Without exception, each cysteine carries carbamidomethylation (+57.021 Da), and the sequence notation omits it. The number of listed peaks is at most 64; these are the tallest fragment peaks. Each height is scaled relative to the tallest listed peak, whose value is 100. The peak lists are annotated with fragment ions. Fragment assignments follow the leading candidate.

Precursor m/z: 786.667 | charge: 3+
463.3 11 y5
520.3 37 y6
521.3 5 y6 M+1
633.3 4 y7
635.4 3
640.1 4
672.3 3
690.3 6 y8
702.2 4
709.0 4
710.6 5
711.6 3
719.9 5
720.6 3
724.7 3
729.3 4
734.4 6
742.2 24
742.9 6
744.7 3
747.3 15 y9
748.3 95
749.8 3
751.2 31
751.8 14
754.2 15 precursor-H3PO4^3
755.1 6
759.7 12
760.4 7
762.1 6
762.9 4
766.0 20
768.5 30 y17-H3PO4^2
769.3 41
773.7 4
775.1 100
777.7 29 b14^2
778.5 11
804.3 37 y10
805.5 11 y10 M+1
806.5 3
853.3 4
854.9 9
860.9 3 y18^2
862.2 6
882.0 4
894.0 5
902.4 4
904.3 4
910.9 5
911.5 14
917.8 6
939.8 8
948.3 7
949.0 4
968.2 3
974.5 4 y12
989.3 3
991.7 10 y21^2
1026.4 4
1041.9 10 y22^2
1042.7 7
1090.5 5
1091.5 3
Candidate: QFTSSSSM[Oxidation]KGS[Phospho]CGIGGGIGGGSSR (0.60); or QFTSSSS[Phospho]M[Oxidation]KGSCGIGGGIGGGSSR (0.20); or QFTSSS[Phospho]SM[Oxidation]KGSCGIGGGIGGGSSR (0.05)

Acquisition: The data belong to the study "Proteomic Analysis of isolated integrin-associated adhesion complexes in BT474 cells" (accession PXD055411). The sample was prepared from Homo sapiens. Acquired on LTQ FT. Fragment masses are of low resolution, good to about 0.5 m/z.